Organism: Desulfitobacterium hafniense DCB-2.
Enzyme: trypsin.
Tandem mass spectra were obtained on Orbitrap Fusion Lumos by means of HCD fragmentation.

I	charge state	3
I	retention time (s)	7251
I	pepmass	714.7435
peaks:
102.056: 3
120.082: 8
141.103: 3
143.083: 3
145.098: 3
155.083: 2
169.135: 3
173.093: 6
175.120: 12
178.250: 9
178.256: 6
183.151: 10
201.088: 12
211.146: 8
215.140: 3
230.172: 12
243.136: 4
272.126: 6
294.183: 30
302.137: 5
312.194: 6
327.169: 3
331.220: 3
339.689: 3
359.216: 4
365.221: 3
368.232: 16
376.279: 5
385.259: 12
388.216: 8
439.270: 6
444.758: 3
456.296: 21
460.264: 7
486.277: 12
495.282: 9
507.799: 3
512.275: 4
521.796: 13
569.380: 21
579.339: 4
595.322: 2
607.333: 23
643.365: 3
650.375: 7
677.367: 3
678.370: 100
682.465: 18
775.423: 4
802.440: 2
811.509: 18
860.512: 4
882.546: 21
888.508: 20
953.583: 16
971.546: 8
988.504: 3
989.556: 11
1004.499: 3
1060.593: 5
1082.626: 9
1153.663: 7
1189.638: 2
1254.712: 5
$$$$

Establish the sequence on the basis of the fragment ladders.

Given a precursor m/z of 714.7435 and a charge of 3+, the neutral mass equals 2141.209 Da.

y series, C-terminal residue first, counted from water plus a proton (19.018):
y1 175.120: +156.102 = R
y3 385.259: +210.139 = possibly L/I + P
y4 456.296: +71.037 = A
y5 569.380: +113.084 = L/I
y6 682.465: +113.085 = L/I
y7 811.509: +129.044 = E
y8 882.546: +71.037 = A
y9 953.583: +71.037 = A
y10 1082.626: +129.043 = E
y11 1153.663: +71.037 = A
y12 1254.712: +101.049 = T
Last y -> MH+ (whole peptide): 887.50 = an open gap

From the N-terminus, the b series, with one proton (1.007) as its origin:
b1 359.216: +358.209 = E with the terminal +229.16
b2 460.264: +101.048 = T
b3 607.333: +147.069 = F
b4 678.370: +71.037 = A
b5 775.423: +97.053 = P
b6 888.508: +113.085 = L/I
b7 989.556: +101.048 = T
b8 1060.593: +71.037 = A
b9 1189.638: +129.045 = E

Result: [+229.1629]-ETFAPLTAEAAELLA{210.139}R, incomplete where a mass is shown. Read L as L or I.

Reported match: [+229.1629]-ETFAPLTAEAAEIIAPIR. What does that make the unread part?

210.139 Da is PI, whose residues add up to 210.137.
Its calculated mass is 2141.194 Da, and the precursor gives 2141.209.

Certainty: 0.99
Marked peaks:
678.370 b4
294.183 internal PLT-H2O
607.333 b3
569.380 y5
882.546 y8
456.296 y4
888.508 b6
811.509 y7
682.465 y6
953.583 y9
368.232 y3-NH3
385.259 y3
175.120 y1
230.172 cleaved tag
201.088 internal AE
989.556 b7
183.151 internal PL-CO
1082.626 y10
971.546 b7-H2O
120.082 Imm-F
211.146 internal PL
460.264 b2
1153.663 y11
650.375 a4
173.093 internal TA
272.126 internal AEA
312.194 internal PLT
439.270 y4-NH3
1060.593 b8
302.137 internal TAE
1254.712 y12
579.339 a3
775.423 b5
860.512 a6
359.216 b1
512.275 internal PLTAE
243.136 internal EI
102.056 Imm-E
215.140 internal LT
331.220 a1
145.098 internal TA-CO
143.083 internal AA
1189.638 b9
155.083 internal TA-H2O